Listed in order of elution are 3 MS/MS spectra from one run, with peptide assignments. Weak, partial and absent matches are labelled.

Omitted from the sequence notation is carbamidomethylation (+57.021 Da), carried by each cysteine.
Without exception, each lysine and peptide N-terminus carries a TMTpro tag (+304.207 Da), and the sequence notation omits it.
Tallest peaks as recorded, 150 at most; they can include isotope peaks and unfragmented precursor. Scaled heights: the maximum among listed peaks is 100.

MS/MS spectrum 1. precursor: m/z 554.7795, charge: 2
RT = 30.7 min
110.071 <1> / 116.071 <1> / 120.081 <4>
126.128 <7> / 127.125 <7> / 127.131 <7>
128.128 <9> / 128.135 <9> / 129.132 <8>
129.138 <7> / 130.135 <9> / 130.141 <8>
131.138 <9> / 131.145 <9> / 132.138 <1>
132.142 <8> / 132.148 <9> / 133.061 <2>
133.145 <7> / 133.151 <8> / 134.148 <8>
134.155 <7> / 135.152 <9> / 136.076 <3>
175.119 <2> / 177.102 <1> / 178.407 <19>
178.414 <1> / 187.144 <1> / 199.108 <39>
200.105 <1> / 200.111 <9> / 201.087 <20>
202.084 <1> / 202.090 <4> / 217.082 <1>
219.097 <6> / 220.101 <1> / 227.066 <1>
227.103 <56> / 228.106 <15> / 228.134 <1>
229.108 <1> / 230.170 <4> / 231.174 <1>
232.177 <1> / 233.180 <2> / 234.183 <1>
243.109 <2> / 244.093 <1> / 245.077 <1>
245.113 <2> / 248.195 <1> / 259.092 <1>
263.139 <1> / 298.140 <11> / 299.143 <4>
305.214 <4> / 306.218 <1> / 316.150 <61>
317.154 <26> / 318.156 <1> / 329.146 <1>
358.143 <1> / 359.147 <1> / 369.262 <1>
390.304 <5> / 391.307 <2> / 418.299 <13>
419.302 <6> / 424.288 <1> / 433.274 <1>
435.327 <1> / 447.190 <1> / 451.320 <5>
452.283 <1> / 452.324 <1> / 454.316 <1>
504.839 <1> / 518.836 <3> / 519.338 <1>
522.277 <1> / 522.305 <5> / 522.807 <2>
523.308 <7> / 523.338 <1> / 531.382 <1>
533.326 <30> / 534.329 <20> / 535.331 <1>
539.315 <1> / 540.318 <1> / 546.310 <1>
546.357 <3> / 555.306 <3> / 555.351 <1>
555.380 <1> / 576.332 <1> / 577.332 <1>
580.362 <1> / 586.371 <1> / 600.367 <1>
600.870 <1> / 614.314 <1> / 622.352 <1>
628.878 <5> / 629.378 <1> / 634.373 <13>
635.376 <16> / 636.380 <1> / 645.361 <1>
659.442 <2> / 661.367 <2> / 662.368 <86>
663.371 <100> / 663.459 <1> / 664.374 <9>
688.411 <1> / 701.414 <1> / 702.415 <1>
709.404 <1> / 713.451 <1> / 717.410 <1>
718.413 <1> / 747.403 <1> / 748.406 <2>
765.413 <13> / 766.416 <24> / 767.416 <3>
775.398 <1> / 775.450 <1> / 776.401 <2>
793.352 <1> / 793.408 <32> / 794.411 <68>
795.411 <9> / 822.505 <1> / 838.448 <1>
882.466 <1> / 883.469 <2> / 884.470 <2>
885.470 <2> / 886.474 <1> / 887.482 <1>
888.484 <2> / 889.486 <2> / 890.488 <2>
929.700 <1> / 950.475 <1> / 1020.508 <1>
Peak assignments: y2 at 219.097; y3 at 316.150; y4 at 447.190; b1 at 418.299; b2 at 533.326; b3 at 662.368; b4 at 793.408; y2-H2O at 201.087; y3-H2O at 298.140; b4-H2O at 775.398; a1 at 390.304; a3 at 634.373; a4 at 765.413; internal EMP at 358.143; whole tag at 305.214; tag reporter at 126.128; tag reporter at 127.125; tag reporter at 127.131; tag reporter at 128.128; tag reporter at 128.135; tag reporter at 129.132; tag reporter at 129.138; tag reporter at 130.135; tag reporter at 130.141; tag reporter at 131.138; tag reporter at 131.145; tag reporter at 132.138; tag reporter at 132.142; tag reporter at 132.148; tag reporter at 133.145; tag reporter at 133.151; tag reporter at 134.148; tag reporter at 134.155; tag reporter at 135.152; y2-H2O 13C at 202.090; y2 13C at 220.101; y3-H2O 13C at 299.143; whole tag 13C at 306.218; y3 13C at 317.154; y3 13C2 at 318.156; internal EMP 13C at 359.147; a1 13C at 391.307; b1 13C at 419.302; b2 13C at 534.329; b2 13C2 at 535.331
Leading candidate: IDEMPEA, good
Mass error: +0.2 ppm | Bond coverage: 5 of 6

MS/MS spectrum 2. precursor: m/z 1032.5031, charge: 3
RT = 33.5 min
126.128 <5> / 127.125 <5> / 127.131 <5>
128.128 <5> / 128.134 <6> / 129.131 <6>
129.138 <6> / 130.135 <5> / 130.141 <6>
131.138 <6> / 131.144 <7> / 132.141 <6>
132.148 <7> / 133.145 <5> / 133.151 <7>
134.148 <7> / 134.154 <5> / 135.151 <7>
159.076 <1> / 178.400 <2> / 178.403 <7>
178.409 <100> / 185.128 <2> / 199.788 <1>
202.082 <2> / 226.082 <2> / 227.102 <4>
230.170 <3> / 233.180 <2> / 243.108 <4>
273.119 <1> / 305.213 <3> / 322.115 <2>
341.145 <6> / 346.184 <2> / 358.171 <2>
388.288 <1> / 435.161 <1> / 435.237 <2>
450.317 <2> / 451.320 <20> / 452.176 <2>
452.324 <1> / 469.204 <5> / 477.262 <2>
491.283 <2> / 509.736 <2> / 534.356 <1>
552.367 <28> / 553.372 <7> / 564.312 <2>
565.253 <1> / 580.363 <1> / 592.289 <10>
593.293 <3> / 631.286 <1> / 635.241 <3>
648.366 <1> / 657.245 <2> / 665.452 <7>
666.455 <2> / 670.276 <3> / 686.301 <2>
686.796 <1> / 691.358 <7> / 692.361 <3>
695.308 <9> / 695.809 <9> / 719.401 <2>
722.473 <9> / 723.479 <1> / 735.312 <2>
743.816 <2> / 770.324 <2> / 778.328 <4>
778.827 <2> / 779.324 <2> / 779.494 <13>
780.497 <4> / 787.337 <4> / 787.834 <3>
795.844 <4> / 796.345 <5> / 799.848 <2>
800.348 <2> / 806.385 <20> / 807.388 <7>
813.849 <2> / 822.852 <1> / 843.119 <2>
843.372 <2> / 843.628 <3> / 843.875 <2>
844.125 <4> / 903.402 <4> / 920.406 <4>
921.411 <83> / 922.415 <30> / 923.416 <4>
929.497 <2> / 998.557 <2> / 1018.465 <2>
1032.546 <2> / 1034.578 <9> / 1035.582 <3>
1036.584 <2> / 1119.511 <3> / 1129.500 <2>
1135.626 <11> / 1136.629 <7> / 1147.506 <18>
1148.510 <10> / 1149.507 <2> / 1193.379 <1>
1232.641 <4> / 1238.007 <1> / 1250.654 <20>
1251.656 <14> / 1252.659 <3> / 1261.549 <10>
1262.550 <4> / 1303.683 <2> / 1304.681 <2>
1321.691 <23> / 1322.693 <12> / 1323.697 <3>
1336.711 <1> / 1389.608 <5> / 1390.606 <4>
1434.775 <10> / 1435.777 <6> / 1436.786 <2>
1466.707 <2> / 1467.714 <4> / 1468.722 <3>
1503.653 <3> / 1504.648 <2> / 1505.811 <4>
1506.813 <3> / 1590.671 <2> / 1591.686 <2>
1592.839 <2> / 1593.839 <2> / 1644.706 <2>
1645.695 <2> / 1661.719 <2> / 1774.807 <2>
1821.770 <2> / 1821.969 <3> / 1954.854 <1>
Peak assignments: y1 at 451.320; y2 at 552.367; y3 at 665.452; y4 at 722.473; y5 at 779.494; y8 at 1034.578; y9 at 1135.626; y10 at 1250.654; y11 at 1321.691; y12 at 1434.775; y13 at 1505.811; y14 at 1592.839; b2 at 477.262; b3 at 592.289; b4 at 691.358; b5 at 806.385; b6 at 921.411; b7 at 1018.465; b8 at 1147.506; b9 at 1261.549; b10 at 1389.608; b11 at 1503.653; b12 at 1590.671; b13 at 1661.719; b14 at 1774.807; y2-H2O at 534.356; y10-H2O at 1232.641; y11-H2O at 1303.683; b6-H2O at 903.402; b8-H2O at 1129.500; b13-NH3 at 1644.706; a8 at 1119.511; internal SA at 159.076; internal AL at 185.128; internal NS at 202.082; internal PE at 227.102; internal NQ at 243.108; internal NSA at 273.119; internal PEN at 341.145; internal PENQ at 469.204; internal PENQNS at 670.276; whole tag at 305.213; tag reporter at 126.128; tag reporter at 127.125; tag reporter at 127.131; tag reporter at 128.128; tag reporter at 128.134; tag reporter at 129.131; tag reporter at 129.138; tag reporter at 130.135; tag reporter at 130.141; tag reporter at 131.138; tag reporter at 131.144; tag reporter at 132.141; tag reporter at 132.148; tag reporter at 133.145; tag reporter at 133.151; tag reporter at 134.148; tag reporter at 134.154; tag reporter at 135.151; y1 13C at 452.324; y2 13C at 553.372; b3 13C at 593.293; y3 13C at 666.455; b4 13C at 692.361; y4 13C at 723.479; y5 13C at 780.497; b5 13C at 807.388; b6 13C at 922.415; b6 13C2 at 923.416; y8 13C at 1035.582; y8 13C2 at 1036.584; y9 13C at 1136.629; b8 13C at 1148.510; b8 13C2 at 1149.507; y10 13C at 1251.656; y10 13C2 at 1252.659; b9 13C at 1262.550; y11-H2O 13C at 1304.681; y11 13C at 1322.693; y11 13C2 at 1323.697; b10 13C at 1390.606; y12 13C at 1435.777; y12 13C2 at 1436.786; b11 13C at 1504.648; y13 13C at 1506.813; b12 13C at 1591.686; y14 13C at 1593.839; b13-NH3 13C at 1645.695
Leading candidate: GDDVDDPENQNSALADTD[Dehydrated]ASGGLTK, tentative or GDDVDDPENQNSALADTDAS[Dehydrated]GGLTK, speculative

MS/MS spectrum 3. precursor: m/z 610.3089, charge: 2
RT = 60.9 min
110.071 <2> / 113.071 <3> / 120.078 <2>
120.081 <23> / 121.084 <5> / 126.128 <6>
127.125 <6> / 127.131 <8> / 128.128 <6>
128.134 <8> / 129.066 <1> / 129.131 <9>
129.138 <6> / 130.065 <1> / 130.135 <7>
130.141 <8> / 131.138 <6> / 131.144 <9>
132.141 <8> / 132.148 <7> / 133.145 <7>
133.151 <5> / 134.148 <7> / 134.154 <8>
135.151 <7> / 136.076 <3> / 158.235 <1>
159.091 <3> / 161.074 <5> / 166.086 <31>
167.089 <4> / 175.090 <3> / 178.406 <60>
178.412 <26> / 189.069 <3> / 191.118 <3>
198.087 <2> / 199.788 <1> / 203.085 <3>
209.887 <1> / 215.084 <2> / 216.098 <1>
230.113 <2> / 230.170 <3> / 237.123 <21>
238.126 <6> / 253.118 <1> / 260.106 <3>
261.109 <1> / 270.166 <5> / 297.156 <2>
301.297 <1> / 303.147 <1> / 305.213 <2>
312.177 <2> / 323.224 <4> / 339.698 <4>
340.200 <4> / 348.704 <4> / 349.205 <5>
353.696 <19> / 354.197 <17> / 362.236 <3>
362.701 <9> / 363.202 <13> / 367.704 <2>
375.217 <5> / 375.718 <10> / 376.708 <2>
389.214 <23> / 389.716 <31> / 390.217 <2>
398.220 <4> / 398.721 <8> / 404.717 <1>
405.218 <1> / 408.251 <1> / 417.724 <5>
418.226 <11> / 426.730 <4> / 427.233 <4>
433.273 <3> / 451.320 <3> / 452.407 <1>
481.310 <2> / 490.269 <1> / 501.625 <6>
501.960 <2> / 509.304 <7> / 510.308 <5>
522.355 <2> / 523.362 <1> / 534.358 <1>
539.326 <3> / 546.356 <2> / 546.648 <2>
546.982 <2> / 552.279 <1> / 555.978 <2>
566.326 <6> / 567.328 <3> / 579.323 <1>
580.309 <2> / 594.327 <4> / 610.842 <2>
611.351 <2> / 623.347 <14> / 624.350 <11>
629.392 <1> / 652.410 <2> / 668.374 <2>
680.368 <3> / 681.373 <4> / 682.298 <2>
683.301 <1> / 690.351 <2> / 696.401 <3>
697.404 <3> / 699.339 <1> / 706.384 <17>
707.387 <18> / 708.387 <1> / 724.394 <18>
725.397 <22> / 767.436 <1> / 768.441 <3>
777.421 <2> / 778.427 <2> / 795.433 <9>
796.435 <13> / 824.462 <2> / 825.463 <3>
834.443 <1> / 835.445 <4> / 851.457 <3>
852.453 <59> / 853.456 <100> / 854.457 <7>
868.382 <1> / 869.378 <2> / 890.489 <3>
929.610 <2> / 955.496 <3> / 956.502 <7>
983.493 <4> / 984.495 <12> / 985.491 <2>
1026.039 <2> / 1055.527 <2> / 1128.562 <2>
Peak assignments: y1 at 166.086; y2 at 237.123; b1 at 362.236; b2 at 509.304; b3 at 566.326; b4 at 623.347; b5 at 724.394; b6 at 795.433; b7 at 852.453; b8 at 983.493; b5-H2O at 706.384; b6-H2O at 777.421; b7-H2O at 834.443; a2 at 481.310; a5 at 696.401; a6 at 767.436; a7 at 824.462; a8 at 955.496; internal GGT-H2O at 198.087; internal GGT at 216.098; internal GTA at 230.113; internal AGM at 260.106; immonium F at 120.081; whole tag at 305.213; tag reporter at 126.128; tag reporter at 127.125; tag reporter at 127.131; tag reporter at 128.128; tag reporter at 128.134; tag reporter at 129.131; tag reporter at 129.138; tag reporter at 130.135; tag reporter at 130.141; tag reporter at 131.138; tag reporter at 131.144; tag reporter at 132.141; tag reporter at 132.148; tag reporter at 133.145; tag reporter at 133.151; tag reporter at 134.148; tag reporter at 134.154; tag reporter at 135.151; immonium F 13C at 121.084; y1 13C at 167.089; y2 13C at 238.126; internal AGM 13C at 261.109; b2 13C at 510.308; b3 13C at 567.328; b4 13C at 624.350
Leading candidate: GFGGTAGMAF, firm
Mass error: +0.4 ppm | Bond coverage: 9 of 9

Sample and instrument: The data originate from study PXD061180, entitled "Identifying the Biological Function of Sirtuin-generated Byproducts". The sample analysed here came from Homo sapiens. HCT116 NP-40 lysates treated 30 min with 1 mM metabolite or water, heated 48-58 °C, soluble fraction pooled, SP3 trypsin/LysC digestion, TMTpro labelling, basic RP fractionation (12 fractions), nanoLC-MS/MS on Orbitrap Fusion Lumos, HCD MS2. The sample: strain: HCT116; material: cell lysate; extract: soluble fraction after 48-58 °C heat gradient; multiplexed treatments: water control, O-acetyl-ADP-ribose, ADP-ribose, nicotinamide, NAD, AMP (1 mM each). Digestion of the proteins employed trypsin. Spectra from Orbitrap Fusion Lumos, fragmentation method HCD.